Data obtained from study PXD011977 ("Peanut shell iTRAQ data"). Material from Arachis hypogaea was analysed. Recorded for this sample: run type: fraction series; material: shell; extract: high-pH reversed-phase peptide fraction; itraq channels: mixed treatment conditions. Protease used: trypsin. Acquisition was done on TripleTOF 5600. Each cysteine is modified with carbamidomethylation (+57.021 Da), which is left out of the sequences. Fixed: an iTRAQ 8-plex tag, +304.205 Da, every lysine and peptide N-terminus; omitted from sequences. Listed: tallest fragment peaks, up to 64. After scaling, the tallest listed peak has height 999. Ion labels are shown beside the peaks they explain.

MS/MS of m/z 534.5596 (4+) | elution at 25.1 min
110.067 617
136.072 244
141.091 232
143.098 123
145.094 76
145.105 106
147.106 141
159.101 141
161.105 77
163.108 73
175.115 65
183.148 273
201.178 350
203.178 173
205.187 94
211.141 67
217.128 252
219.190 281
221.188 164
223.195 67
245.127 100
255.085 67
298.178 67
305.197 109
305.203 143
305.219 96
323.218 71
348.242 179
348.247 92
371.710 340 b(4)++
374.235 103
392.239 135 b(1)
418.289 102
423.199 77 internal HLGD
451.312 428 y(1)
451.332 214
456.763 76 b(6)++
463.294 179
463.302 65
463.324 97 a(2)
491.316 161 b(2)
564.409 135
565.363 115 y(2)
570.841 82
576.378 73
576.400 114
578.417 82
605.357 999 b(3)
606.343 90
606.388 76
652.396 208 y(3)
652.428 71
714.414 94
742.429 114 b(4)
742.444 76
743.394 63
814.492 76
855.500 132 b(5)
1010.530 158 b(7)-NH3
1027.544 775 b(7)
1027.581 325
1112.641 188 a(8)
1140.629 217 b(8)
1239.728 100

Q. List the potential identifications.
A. SVNHLGDLVPFSNK [99%]

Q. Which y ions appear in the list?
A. y1, y2 and y3.